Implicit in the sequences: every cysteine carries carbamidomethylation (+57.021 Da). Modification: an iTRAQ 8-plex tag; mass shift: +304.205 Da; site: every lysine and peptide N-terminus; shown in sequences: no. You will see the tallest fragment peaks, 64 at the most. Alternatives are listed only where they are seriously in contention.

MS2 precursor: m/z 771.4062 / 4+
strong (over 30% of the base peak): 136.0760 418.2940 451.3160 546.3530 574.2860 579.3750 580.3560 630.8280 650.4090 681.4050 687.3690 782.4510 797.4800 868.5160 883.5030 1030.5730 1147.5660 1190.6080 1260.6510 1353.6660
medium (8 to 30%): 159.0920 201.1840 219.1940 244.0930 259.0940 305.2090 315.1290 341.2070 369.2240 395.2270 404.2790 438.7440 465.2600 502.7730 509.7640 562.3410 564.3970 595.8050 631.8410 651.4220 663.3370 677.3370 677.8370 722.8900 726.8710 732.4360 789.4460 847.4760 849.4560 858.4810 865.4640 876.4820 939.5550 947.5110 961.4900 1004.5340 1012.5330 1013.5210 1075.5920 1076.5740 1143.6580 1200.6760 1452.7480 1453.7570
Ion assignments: y1 +K (451.32) | y2 +E (580.36) | y3 +T (681.41) | y3++ (341.21) | y4 +T (782.45) | y5 +T (883.50) | y6 +F (1030.57) | y7 +I (1143.66) | y8 +G (1200.68) | y13++ (865.46) | y19++ (1147.57) | b1 +I (418.29) | b2 +Q (546.35) | b3 +W (732.44) | b4 +G (789.45) | b5 +S (876.48) | b6 +A (947.51) | b7 +G (1004.53) | b8 +A (1075.59) | b9 +D (1190.61) | b10 +Y (1353.67) | b11 +V (1452.75) | y2-H2O (562.34) | b5-H2O (858.48) | internal GAD (244.09) | internal AGAD (315.13) | imm. Y (136.08) | imm. W (159.09) | intact tag (305.21) | b11 M+1 (1453.76)
ID: IQWGSAGADYVIESTGIFTTTEK 99%
Monoisotopic mass: 3081.6120 Da | Precursor mass error: -5.3 ppm | Cleavages seen: 19 of 22 | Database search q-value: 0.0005 | Stretches of unproven order: I12-T15

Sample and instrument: Material from Phaeodactylum tricornutum was analysed. Recorded for this sample: material: cells. Protein cleavage by trypsin. MS used: LTQ Orbitrap Velos.